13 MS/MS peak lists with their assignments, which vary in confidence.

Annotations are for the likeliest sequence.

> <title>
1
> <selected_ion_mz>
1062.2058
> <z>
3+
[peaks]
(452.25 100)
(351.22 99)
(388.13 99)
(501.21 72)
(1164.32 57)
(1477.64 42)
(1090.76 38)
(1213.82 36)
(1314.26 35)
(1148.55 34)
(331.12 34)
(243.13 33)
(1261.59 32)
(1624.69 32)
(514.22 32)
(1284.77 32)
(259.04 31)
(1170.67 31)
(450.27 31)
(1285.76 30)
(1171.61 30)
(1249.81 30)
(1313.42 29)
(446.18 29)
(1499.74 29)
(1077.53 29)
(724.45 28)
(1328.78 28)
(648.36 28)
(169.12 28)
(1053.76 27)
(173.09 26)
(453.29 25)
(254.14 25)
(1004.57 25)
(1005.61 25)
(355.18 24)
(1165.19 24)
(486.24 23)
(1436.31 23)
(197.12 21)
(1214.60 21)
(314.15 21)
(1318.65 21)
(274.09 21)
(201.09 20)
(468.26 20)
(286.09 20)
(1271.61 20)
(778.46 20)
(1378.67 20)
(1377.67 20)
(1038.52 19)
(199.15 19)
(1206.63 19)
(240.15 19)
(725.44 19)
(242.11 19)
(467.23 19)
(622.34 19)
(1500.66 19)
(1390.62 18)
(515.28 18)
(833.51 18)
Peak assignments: none
Putative peptide: no peptide assigned

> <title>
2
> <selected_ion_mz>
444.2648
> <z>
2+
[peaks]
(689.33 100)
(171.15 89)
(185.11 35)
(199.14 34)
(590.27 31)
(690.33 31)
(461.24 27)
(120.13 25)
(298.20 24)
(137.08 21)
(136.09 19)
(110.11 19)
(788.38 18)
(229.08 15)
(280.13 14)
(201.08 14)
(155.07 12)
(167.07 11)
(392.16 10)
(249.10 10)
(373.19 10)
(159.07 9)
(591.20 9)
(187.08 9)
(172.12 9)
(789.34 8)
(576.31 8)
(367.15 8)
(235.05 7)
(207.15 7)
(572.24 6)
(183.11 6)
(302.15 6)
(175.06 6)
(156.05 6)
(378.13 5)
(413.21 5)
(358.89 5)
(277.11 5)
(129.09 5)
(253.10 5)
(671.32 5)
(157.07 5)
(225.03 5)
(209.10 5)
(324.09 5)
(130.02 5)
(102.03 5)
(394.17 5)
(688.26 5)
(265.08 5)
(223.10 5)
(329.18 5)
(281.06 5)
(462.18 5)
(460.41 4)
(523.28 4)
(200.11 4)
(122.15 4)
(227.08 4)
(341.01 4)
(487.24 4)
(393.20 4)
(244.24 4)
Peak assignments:
y(1) +R[Label:13C(6)15N(4)]: 185.11
y(3) +YL: 461.24
y(4) +E: 590.27
y(5) +V: 689.33
y(6) +V: 788.38
b(2) +VV: 199.14
y(1)-H2O: 167.07
y(5)-H2O: 671.32
a(2): 171.15
b(3)-H2O or y(2)-H2O: 280.13
y(2) or b(3): 298.20
imm Y: 136.09
y(3) iso1: 462.18
y(4) iso1: 591.20
y(5) iso1: 690.33
y(6) iso1: 789.34
Putative peptide: VVVEYLR[Label:13C(6)15N(4)] 0.99
Error: -0.1 ppm | Protein: Exocyst complex component 3 (EXOC3, O60645)

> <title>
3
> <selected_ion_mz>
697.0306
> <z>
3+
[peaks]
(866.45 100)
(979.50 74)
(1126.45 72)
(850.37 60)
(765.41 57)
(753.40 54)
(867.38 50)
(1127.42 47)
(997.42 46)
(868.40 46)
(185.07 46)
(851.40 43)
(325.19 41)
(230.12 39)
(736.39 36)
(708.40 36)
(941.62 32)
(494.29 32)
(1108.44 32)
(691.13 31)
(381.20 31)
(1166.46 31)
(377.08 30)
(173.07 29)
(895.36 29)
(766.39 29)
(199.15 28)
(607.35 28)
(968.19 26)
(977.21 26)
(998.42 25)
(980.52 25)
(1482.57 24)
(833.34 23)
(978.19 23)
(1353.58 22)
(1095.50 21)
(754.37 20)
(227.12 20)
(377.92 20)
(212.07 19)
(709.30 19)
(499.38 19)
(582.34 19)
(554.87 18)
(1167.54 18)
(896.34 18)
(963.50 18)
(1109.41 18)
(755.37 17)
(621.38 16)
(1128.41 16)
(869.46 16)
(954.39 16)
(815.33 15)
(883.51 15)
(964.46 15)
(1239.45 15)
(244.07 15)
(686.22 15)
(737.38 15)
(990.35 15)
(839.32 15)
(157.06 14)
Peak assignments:
y(3) +GLK[Label:13C(6)15N(2)]: 325.19
y(6) +FR[Label:13C(6)15N(4)]D: 753.40
y(6)++: 377.08
y(7) +D: 868.40
y(8) +E: 997.42
y(8)++: 499.38
y(9) +E: 1126.45
y(10) +I: 1239.45
y(11) +N: 1353.58
y(12) +E: 1482.57
y(16)++: 941.62
y(17)++ +A: 977.21
b(5): 494.29
b(6) +I: 607.35
b(7) +E: 736.39
b(8) +N: 850.37
b(9) +I: 963.50
y(8)-H2O: 979.50
y(9)-H2O++: 554.87
b(8)-NH3: 833.34
a(7): 708.40
b(17)++ or y(17)-H2O++: 968.19
precursor-H2O+++: 691.13
b(7) iso1: 737.38
y(6) iso1: 754.37
y(7) iso1: 869.46
y(8)-H2O iso1: 980.52
y(8) iso1: 998.42
y(9) iso1: 1127.42
Putative peptide: K[Label:13C(6)15N(2)]AGTQIENIEEDFR[Label:13C(6)15N(4)]DGLK[Label:13C(6)15N(2)] 0.99
Error: +0.1 ppm | Protein: Alpha-actinin-1 (ACTN1, P12814)

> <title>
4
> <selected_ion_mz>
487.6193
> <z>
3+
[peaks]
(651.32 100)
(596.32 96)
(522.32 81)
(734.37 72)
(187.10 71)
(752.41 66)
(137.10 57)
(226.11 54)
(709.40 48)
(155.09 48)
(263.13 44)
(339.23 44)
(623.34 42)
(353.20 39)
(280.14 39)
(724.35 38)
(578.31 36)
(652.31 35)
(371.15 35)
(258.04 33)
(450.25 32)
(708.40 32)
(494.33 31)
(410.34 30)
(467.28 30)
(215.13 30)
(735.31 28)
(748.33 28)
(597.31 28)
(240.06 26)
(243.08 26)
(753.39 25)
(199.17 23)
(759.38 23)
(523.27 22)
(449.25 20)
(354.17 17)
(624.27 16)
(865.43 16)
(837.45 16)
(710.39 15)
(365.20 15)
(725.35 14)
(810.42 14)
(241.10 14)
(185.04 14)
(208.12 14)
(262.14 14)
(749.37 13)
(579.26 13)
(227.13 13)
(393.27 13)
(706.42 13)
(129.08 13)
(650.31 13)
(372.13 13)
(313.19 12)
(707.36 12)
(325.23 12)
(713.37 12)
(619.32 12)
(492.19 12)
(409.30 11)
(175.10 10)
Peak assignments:
y(1) +K[Label:13C(6)15N(2)]: 155.09
y(2) +A: 226.11
y(3) +L: 339.23
y(4) +Q: 467.28
y(5) +E: 596.32
y(6) +L: 709.40
y(7) +T: 810.42
b(2) +IR[Label:13C(6)15N(4)]: 280.14
b(3) +L: 393.27
b(4) +E: 522.32
b(5) +E: 651.32
b(6) +T: 752.41
b(7) +L: 865.43
y(1)-H2O: 137.10
y(2)-H2O: 208.12
y(4)-H2O: 449.25
b(2)-NH3: 263.13
a(3): 365.20
b(2)-H2O or b(4)++: 262.14
y(11)+++ or y(4)-NH3: 450.25
b(4) iso1: 523.27
y(5) iso1: 597.31
b(5) iso1: 652.31
y(6) iso1: 710.39
b(6) iso1: 753.39
Putative peptide: IR[Label:13C(6)15N(4)]LEETLEQLAK[Label:13C(6)15N(2)] 0.99
Error: -0.3 ppm | Protein: Oxysterol-binding protein 1 (OSBP, P22059)

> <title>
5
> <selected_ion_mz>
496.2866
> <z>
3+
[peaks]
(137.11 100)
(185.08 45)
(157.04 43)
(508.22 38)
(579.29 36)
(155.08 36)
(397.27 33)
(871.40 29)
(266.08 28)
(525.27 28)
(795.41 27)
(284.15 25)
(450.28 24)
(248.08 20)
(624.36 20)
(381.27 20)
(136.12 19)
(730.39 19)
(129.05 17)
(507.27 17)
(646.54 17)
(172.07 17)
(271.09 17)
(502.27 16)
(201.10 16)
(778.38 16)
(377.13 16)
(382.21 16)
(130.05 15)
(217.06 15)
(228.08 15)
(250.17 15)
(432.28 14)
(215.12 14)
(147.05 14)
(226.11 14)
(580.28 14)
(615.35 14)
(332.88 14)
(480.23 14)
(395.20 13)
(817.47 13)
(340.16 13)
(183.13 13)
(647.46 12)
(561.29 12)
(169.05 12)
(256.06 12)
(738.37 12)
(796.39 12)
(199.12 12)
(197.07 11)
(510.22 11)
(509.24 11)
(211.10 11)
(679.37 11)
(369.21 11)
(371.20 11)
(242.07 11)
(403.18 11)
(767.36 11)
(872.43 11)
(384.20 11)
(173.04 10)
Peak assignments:
y(1) +K[Label:13C(6)15N(2)]: 155.08
y(2) +E: 284.15
y(3) +L: 397.27
y(4) +Q: 525.27
y(5) +V: 624.36
y(6) +N: 738.37
y(7) +G: 795.41
b(2) +AL: 185.08
b(4) +K[Label:13C(6)15N(2)]E: 450.28
b(5) +E: 579.29
y(1)-H2O: 137.11
y(2)-H2O: 266.08
y(4)-H2O: 507.27
y(4)-NH3: 508.22
b(5)-H2O: 561.29
a(2): 157.04
b(4)-H2O or b(8)++: 432.28
y(4)-NH3 iso1: 509.24
b(5) iso1: 580.28
y(7) iso1: 796.39
Putative peptide: ALK[Label:13C(6)15N(2)]EEIGNVQLEK[Label:13C(6)15N(2)] 0.99
Error: +0.4 ppm | Protein: Kinectin (KTN1, Q86UP2)

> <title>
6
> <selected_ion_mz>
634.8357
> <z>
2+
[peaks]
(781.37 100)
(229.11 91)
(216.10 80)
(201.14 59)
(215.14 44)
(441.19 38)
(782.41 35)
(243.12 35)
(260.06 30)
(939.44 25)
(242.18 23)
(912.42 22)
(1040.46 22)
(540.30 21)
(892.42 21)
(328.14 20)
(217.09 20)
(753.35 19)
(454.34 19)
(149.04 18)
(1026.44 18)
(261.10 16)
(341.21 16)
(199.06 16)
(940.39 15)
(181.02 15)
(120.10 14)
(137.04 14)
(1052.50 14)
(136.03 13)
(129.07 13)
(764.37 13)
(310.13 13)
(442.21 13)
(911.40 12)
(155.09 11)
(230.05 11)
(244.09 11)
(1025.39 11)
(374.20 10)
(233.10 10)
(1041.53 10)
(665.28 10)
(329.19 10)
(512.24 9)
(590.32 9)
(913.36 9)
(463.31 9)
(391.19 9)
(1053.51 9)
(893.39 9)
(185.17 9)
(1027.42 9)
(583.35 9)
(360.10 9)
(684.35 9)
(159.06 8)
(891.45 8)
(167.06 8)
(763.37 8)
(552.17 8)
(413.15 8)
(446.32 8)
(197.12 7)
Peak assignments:
y(1) +K[Label:13C(6)15N(2)]: 155.09
y(2) +S: 242.18
y(3) +V: 341.21
y(4) +L: 454.34
y(5) +E: 583.35
y(6) +T: 684.35
y(7) +P: 781.37
y(7)++: 391.19
y(9) +MQ: 1040.46
b(2) +VE: 229.11
b(3) +M: 360.10
y(1)-H2O: 137.04
y(8)-H2O: 891.45
y(8)-H2O++: 446.32
b(8)-NH3: 911.40
a(2): 201.14
y(7) iso1: 782.41
y(9) iso1: 1041.53
Putative peptide: VEMQPTELVSK[Label:13C(6)15N(2)] 0.99
Error: -0.4 ppm | Protein: Band 4.1-like protein 2 (EPB41L2, O43491)

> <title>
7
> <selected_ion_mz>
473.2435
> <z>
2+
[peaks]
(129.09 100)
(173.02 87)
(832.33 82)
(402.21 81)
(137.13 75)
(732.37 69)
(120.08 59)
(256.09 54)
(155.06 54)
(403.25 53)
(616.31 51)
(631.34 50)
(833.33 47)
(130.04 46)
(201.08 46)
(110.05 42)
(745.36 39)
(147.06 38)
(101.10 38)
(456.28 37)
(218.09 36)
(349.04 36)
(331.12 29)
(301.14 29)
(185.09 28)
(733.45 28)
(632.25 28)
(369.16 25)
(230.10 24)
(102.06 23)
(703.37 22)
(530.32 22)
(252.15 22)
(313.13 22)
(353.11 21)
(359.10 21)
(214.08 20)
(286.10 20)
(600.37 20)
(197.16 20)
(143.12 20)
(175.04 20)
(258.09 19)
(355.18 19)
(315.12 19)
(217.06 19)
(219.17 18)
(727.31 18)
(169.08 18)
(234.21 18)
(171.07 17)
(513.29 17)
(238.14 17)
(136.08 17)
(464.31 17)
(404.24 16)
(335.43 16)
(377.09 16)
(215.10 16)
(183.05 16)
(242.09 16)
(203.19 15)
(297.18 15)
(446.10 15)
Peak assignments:
y(1) +K[Label:13C(6)15N(2)]: 155.06
y(2) +T: 256.09
y(3) +L: 369.16
y(4) +S: 456.28
y(5) +C[Carbamidomethyl]: 616.31
y(6) +E: 745.36
y(7) +S: 832.33
b(2) +LS: 201.08
y(1)-H2O: 137.13
y(2)-H2O: 238.14
y(6)-H2O: 727.31
b(2)-H2O: 183.05
a(2): 173.02
precursor-H2O++: 464.31
y(7) iso1: 833.33
Putative peptide: LSEC[Carbamidomethyl]SLTK[Label:13C(6)15N(2)] 0.99
Error: -0.4 ppm | Protein: Pseudouridylate synthase 7 homolog (PUS7, Q96PZ0)

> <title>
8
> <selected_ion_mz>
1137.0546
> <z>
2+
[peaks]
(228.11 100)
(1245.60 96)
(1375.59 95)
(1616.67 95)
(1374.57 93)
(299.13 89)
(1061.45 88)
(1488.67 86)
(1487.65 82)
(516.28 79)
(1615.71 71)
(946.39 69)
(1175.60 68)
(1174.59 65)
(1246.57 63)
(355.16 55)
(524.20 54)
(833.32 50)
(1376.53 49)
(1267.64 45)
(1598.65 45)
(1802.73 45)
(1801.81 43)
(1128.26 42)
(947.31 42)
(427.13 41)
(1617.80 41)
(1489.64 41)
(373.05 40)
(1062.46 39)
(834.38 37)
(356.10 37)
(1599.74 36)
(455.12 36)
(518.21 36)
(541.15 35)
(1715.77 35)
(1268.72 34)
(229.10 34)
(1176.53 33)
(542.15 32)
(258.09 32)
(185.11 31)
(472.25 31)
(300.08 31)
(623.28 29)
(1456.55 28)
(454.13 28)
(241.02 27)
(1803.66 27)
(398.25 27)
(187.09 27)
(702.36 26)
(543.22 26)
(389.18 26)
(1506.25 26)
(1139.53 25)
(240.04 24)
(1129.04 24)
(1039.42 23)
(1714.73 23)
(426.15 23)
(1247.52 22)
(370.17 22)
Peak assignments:
y(1) +R[Label:13C(6)15N(4)]: 185.11
y(4) +MLS: 516.28
y(6) +AD: 702.36
y(7) +M: 833.32
y(8) +I: 946.39
y(9) +D: 1061.45
y(10) +L: 1174.59
y(11) +A: 1245.60
y(11)++: 623.28
y(12) +E: 1374.57
y(13) +L: 1487.65
y(14) +Q: 1615.71
y(15) +V: 1714.73
y(16) +S: 1801.81
b(2) +QE: 258.09
b(3) +D: 373.05
b(4) +V: 472.25
b(2)-H2O: 240.04
b(2)-NH3: 241.02
b(4)-H2O: 454.13
b(4)-NH3: 455.12
b(5)-H2O: 541.15
precursor-H2O++: 1128.26
y(8) iso1: 947.31
y(9) iso1: 1062.46
y(11) iso1: 1246.57
y(12) iso1: 1375.59
y(13) iso1: 1488.67
y(16) iso1: 1802.73
Putative peptide: QEDVSVQLEALDIMADMLSR[Label:13C(6)15N(4)] 0.99
Error: -0.4 ppm | Protein: Cullin-associated NEDD8-dissociated protein 1 (CAND1, Q86VP6)

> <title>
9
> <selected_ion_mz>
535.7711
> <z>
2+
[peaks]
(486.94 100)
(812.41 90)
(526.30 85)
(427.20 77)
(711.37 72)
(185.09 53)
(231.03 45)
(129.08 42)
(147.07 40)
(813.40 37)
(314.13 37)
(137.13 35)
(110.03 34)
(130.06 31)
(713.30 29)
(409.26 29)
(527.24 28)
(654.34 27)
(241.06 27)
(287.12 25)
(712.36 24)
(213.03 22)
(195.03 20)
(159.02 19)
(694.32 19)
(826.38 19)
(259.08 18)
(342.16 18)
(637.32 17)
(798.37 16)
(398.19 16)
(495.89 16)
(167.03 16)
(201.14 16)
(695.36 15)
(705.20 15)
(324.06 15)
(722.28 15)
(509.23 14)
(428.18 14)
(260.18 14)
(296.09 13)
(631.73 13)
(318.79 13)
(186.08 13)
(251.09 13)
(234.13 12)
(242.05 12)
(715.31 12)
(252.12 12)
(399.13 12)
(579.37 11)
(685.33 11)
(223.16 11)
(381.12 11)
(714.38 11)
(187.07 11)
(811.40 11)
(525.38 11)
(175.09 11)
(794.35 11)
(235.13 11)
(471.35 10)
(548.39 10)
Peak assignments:
y(1) +R[Label:13C(6)15N(4)]: 185.09
y(2) +E: 314.13
y(3) +L: 427.20
y(4) +V: 526.30
y(5) +Q: 654.34
y(6) +G: 711.37
y(7) +T: 812.41
y(8)++ +E: 471.35
b(2) +EE: 259.08
y(1)-H2O: 167.03
y(2)-H2O: 296.09
y(4)-NH3: 509.23
y(5)-NH3: 637.32
y(6)-NH3: 694.32
b(2)-H2O: 241.06
b(3)-H2O: 342.16
a(2): 231.03
y(3) iso1: 428.18
y(4) iso1: 527.24
y(6) iso1: 712.36
y(7) iso1: 813.40
Putative peptide: EETGQVLER[Label:13C(6)15N(4)] 0.99
Error: -0.3 ppm | Protein: Cell surface glycoprotein MUC18 (MCAM, P43121)

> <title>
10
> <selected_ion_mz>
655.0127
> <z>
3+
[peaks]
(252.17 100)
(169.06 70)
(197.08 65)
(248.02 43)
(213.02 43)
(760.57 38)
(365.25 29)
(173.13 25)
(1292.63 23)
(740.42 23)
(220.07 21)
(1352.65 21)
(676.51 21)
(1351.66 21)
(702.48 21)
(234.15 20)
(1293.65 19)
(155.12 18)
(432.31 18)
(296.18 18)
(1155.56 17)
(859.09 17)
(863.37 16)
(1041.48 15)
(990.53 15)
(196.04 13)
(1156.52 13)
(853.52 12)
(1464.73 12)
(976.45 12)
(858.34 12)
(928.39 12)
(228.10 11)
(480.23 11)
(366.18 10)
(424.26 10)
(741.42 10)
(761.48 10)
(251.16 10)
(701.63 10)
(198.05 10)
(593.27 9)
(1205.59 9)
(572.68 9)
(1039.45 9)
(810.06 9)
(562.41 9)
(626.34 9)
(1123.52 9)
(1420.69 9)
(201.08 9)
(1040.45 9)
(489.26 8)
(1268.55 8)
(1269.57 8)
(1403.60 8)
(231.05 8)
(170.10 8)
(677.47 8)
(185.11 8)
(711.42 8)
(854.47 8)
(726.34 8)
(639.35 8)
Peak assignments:
y(1) +K[Label:13C(6)15N(2)]: 155.12
y(2) +P: 252.17
y(3) +L: 365.25
y(4) +D: 480.23
y(5) +L: 593.27
y(6) +F: 740.42
y(7) +L: 853.52
y(8) +H: 990.53
y(11) +SSQ: 1292.63
y(12) +Q: 1420.69
y(13)++ +V: 760.57
y(14)++ +V: 810.06
y(15)++ +P: 858.34
y(15)+++: 572.68
b(2) +SC[Carbamidomethyl]: 248.02
y(2)-H2O: 234.15
b(12)-H2O: 1352.65
a(2): 220.07
y(10) or b(11)-H2O: 1205.59
y(3) iso1: 366.18
y(6) iso1: 741.42
y(7) iso1: 854.47
y(11) iso1: 1293.65
Putative peptide: SC[Carbamidomethyl]PVVQSSQHLFLDLPK[Label:13C(6)15N(2)] 0.99
Error: +2.0 ppm | Protein: Methionine--tRNA ligase, cytoplasmic (MARS1, P56192)

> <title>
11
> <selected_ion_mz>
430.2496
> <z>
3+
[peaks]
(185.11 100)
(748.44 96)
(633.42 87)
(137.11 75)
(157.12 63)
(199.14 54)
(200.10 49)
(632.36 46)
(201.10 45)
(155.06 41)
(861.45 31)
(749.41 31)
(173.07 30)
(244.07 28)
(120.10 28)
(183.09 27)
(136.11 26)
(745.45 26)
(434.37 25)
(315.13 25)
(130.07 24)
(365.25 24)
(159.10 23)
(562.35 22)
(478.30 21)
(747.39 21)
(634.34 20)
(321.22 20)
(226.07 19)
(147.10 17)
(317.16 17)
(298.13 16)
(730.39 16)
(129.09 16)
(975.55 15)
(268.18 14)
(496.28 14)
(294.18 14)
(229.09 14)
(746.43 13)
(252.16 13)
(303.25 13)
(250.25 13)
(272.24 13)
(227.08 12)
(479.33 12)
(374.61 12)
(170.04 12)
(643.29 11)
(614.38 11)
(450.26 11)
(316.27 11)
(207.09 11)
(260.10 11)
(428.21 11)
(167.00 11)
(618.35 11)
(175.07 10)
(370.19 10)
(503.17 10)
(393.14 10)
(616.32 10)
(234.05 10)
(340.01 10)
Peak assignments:
y(2) +K[Label:13C(6)15N(2)]R[Label:13C(6)15N(4)]: 321.22
y(3) +L: 434.37
y(4) +Q: 562.35
y(5) +A: 633.42
y(5)++: 317.16
y(6) +D: 748.44
y(7) +I: 861.45
y(8) +N: 975.55
b(4): 428.21
y(2)-H2O: 303.25
a(2): 157.12
y(1) or b(2): 185.11
y(5) iso1: 634.34
y(6) iso1: 749.41
Putative peptide: LAENIDAQLK[Label:13C(6)15N(2)]R[Label:13C(6)15N(4)] 0.99
Error: +0.3 ppm | Protein: Nuclear pore glycoprotein p62 (NUP62, P37198)

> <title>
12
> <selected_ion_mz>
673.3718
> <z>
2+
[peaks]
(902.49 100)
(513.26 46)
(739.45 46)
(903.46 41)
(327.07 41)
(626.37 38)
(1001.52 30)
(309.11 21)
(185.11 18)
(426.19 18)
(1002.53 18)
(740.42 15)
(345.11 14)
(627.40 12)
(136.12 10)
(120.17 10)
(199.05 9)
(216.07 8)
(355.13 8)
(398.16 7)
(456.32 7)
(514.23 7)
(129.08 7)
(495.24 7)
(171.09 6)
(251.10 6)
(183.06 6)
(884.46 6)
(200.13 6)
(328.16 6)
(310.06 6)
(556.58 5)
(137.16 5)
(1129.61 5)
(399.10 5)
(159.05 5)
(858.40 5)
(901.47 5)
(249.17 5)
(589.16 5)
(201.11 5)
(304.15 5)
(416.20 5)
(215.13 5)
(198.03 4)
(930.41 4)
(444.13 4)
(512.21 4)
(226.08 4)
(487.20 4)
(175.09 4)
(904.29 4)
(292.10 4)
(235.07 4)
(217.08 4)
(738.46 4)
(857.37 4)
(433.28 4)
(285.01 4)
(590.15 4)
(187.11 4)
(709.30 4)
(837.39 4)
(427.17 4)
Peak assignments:
y(1) +R[Label:13C(6)15N(4)]: 185.11
y(3) +GL: 355.13
y(4) +T: 456.32
y(5) +G: 513.26
y(6) +L: 626.37
y(7) +L: 739.45
y(8) +Y: 902.49
y(9) +V: 1001.52
y(10) +Q: 1129.61
b(2) +ES: 217.08
b(3) +Q: 345.11
b(4) +V: 444.13
y(5)-H2O: 495.24
y(8)-H2O: 884.46
b(2)-H2O: 199.05
b(3)-H2O: 327.07
b(4)-H2O: 426.19
b(5)-H2O: 589.16
a(4): 416.20
imm Y: 136.12
y(5) iso1: 514.23
y(6) iso1: 627.40
y(7) iso1: 740.42
y(8) iso1: 903.46
y(9) iso1: 1002.53
Putative peptide: ESQVYLLGTGLR[Label:13C(6)15N(4)] 0.99
Error: +1.0 ppm | Protein: Lymphocyte cytosolic protein 2 (LCP2, Q13094)

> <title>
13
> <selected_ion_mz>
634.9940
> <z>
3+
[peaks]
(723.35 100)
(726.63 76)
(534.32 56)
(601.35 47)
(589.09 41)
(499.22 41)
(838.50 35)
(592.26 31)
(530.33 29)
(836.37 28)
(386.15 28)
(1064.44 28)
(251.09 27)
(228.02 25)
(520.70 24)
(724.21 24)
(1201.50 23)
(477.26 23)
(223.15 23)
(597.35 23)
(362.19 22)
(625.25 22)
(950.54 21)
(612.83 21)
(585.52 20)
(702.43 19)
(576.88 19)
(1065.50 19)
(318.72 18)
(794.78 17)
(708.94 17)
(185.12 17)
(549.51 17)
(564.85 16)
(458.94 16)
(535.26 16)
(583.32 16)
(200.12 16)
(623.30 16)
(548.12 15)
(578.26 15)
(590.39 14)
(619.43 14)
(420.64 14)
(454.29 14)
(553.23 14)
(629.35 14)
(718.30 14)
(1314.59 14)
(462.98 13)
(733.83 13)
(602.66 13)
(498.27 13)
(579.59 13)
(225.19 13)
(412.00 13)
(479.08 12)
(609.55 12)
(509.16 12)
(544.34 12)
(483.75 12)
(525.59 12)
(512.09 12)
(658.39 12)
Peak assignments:
y(1) +R[Label:13C(6)15N(4)]: 185.12
y(3) +NS: 386.15
y(4) +I: 499.22
y(6) +SH: 723.35
y(6)++: 362.19
y(7) +I: 836.37
y(8) +N: 950.54
y(9) +N: 1064.44
y(10) +H: 1201.50
y(10)++: 601.35
y(11) +L: 1314.59
y(12)++ +H: 726.63
y(13)++ +H: 794.78
y(14)++ +S: 838.50
b(2) +IN: 228.02
b(5) +SHH: 589.09
b(8)++ +LHN: 477.26
b(9)++ +N: 534.32
y(10)-H2O++: 592.26
b(11)-H2O++: 625.25
a(2): 200.12
y(5)++ or b(8)+++: 318.72
y(6) iso1: 724.21
y(9) iso1: 1065.50
Putative peptide: INSHHLHNNISHINSR[Label:13C(6)15N(4)] 0.99
Error: +0.3 ppm | Protein: Integrator complex subunit 6-like (INTS6L, Q5JSJ4)

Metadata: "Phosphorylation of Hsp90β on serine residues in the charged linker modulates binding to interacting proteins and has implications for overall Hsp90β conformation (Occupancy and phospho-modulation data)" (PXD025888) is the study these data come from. organism=Homo sapiens. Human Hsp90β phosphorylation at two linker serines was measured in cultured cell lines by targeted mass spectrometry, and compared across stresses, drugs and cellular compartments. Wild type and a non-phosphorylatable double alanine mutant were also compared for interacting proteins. The mass spectrometer was Orbitrap Fusion. Low-resolution MS/MS; allow 0.5 m/z on fragment masses.